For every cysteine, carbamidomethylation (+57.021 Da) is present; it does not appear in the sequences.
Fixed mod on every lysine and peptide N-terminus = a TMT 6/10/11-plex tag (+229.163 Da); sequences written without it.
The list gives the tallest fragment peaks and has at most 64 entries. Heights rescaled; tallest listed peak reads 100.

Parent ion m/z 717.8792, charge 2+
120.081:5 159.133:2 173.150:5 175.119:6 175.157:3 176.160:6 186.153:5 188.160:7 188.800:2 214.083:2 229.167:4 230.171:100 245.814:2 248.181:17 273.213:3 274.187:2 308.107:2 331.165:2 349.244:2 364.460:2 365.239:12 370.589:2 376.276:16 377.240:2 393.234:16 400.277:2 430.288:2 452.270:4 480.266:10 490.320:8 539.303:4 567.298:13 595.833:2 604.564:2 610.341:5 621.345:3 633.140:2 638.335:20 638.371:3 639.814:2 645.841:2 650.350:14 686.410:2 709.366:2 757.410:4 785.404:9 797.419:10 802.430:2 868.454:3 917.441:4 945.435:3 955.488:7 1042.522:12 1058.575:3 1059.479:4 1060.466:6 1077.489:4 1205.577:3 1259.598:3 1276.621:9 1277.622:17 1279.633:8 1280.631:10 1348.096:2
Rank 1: YSSAFCNK (0.99)
Formula: C58[13C]8H101N13[15N]2O18S
Calculated monoisotopic mass: 1433.7379 Da
Precursor mass error: +4.2 ppm
Backbone bonds with an ion: 7 of 7
Protein match: Dolichyl-diphosphooligosaccharide--protein glycosyltransferase subunit TUSC3 (Tusc3, Q8BTV1)
Position in protein: 118-125
Taxon: Mus musculus
Neutral mass: 1433.744 Da
Fragment assignments: y1+ (376.28); y2+ (490.32); y3+ (650.35); y4+ (797.42); y5+ (868.45); y6+ (955.49); y7+ (1042.52); b1+ (393.23); b2+ (480.27); b3+ (567.30); b4+ (638.34); b5+ (785.40); b6+ (945.44); b7+ (1059.48); a1+ (365.24); a2+ (452.27); a3+ (539.30); a4+ (610.34); a5+ (757.41); a6+ (917.44); precursor-NH3++ (709.37); imm. F (120.08); whole tag (230.17)

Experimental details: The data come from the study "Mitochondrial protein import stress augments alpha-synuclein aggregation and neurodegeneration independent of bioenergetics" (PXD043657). Source species: Mus musculus. The peptides result from digestion with trypsin. Spectra were acquired on Orbitrap Fusion Lumos.